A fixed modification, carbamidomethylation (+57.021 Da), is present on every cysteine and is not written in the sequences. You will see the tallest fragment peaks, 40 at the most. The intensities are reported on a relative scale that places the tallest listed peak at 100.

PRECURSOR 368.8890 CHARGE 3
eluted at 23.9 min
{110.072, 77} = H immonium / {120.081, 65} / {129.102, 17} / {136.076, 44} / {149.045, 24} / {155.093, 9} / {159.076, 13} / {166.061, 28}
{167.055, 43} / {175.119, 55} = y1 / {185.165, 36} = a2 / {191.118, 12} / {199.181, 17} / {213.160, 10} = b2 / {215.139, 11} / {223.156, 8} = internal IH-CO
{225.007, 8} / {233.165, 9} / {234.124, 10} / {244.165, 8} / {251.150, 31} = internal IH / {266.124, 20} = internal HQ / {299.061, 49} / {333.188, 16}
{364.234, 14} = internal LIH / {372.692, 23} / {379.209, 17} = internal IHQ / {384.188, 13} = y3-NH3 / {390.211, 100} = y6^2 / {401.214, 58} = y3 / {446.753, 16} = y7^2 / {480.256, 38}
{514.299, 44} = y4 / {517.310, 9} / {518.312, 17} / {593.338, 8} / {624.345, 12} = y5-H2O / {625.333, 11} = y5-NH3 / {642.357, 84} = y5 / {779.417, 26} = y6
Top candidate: VLIHQLPER [0.99]
Mods: none
Chemical formula: C50H85N15O13
Precursor error: +0.0 ppm
Share of listed intensity explained: 57%
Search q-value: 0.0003
From protein: Small ribosomal subunit protein uS4 (rpsD, P9WH35)
Organism: Mycobacterium tuberculosis
Precursor neutral mass: 1103.645 Da
Order not fixed by the main ion series: V1-L2, P7-E8

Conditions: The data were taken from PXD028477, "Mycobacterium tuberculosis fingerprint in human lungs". Organisms in this study: Homo sapiens and Mycobacterium tuberculosis H37Rv. The protease used was trypsin. These spectra were measured on Q Exactive HF-X.